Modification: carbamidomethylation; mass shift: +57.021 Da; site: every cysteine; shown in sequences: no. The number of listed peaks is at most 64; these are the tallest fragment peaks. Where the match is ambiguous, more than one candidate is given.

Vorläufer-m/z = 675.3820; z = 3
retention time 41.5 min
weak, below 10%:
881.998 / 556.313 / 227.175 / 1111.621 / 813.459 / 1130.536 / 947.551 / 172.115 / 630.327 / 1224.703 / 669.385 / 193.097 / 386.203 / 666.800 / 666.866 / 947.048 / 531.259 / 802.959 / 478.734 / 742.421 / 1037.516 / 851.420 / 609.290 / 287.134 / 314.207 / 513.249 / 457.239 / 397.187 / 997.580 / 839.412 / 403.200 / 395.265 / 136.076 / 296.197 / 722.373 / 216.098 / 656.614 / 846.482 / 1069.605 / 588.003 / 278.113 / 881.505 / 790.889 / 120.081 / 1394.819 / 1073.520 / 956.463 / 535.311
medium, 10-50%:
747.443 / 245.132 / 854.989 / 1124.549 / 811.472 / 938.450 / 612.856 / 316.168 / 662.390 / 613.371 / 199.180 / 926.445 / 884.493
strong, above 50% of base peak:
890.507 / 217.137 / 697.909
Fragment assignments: y5 (613.371); y6 (742.421); y7 (813.459); y8 (884.493); y9 (997.580); y10 (1111.621); y10++ (556.313); y11 (1224.703); y11++ (612.856); y12++ (662.390); y13 (1394.819); y13++ (697.909); y14++ (747.443); y15++ (811.472); y16++ (854.989); y17++ (890.507); y18++ (947.048); b2 (245.132); b3 (316.168); b4 (403.200); b5 (531.259); b6 (630.327); y15-NH3++ (802.959); y16-NH3++ (846.482); y17-H2O++ (881.505); y17-NH3++ (881.998); b5-H2O (513.249); a2 (217.137); internal-SQ (216.098); internal-ASQ (287.134); internal-ASQV (386.203); y18++ iso1 (947.551)
Proposed peptide: MIASQVAVINLAAEPKVNR, probability 0.99
Modified residues: none
Precursor error: -0.3 ppm
Matched intensity: 75%
Residues the ladder does not order: P15-R19

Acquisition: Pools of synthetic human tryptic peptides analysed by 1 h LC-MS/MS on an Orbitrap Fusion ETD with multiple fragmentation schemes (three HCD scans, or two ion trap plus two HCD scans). Peptide fragmentation: HCD. The sample consists of synthetic peptides.